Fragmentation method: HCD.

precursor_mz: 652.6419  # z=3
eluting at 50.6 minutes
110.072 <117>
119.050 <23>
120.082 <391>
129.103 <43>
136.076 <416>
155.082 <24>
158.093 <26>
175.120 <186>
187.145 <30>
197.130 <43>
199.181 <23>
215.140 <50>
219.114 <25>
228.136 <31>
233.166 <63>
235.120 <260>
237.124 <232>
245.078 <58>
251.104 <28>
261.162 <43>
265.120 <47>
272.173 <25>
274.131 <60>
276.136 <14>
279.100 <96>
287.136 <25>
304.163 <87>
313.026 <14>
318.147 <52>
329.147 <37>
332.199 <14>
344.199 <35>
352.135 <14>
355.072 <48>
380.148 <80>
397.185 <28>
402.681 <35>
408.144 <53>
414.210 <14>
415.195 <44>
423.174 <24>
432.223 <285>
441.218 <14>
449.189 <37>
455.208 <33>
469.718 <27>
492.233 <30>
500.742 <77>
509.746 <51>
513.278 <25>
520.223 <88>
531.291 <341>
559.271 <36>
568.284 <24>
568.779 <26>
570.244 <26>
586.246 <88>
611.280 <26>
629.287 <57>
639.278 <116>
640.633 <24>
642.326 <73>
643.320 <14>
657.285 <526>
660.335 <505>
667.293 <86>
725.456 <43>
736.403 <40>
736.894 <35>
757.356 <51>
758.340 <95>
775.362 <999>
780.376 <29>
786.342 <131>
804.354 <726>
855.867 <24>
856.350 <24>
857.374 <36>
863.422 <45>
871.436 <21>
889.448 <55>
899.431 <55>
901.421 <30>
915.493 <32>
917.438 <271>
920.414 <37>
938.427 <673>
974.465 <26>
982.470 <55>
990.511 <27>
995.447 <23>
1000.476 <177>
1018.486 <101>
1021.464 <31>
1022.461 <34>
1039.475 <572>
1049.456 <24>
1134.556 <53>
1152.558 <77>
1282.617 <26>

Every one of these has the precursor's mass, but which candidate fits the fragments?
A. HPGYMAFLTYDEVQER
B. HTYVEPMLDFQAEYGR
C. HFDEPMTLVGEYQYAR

Choice A, HPGYMAFLTYDEVQER.

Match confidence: 0.99
Fragment assignments:
* 110.072 = imm. H
* 120.082 = imm. F
* 136.076 = imm. Y
* 155.082 = internal PG
* 158.093 = y1-NH3
* 175.120 = y1
* 187.145 = internal LT-CO
* 197.130 = internal LT-H2O
* 215.140 = internal LT
* 219.114 = internal AF
* 228.136 = internal VQ
* 233.166 = internal FL-CO
* 235.120 = b2
* 237.124 = internal TY-CO
* 245.078 = internal DE
* 251.104 = internal YD-CO
* 261.162 = internal FL
* 265.120 = internal TY
* 274.131 = b3-H2O
* 279.100 = internal YD
* 287.136 = y2-NH3
* 304.163 = y2
* 318.147 = internal PGY
* 329.147 = b6(2+)
* 332.199 = internal AFL
* 352.135 = internal GYM
* 380.148 = internal TYD
* 402.681 = b7(2+)
* 408.144 = internal YDE
* 414.210 = y3-H2O
* 415.195 = y3-NH3
* 423.174 = internal GYMA
* 432.223 = y3
* 449.189 = internal PGYM
* 455.208 = b4
* 469.718 = y7(2+)
* 500.742 = b9-H2O(2+)
* 509.746 = b9(2+)
* 513.278 = y4-H2O
* 520.223 = internal PGYMA
* 531.291 = y4
* 586.246 = b5
* 629.287 = a6
* 639.278 = b6-H2O
* 642.326 = y5-H2O
* 657.285 = b6
* 660.335 = y5
* 667.293 = internal PGYMAF
* 757.356 = y6-H2O
* 758.340 = y6-NH3
* 775.362 = y6
* 786.342 = b7-H2O
* 804.354 = b7
* 889.448 = a8
* 899.431 = b8-H2O
* 901.421 = y15-NH3(2+)
* 917.438 = b8
* 920.414 = y7-H2O
* 938.427 = y7
* 1000.476 = b9-H2O
* 1018.486 = b9
* 1021.464 = y8-H2O
* 1022.461 = y8-H2O 13C
* 1039.475 = y8
* 1134.556 = y9-H2O
* 1152.558 = y9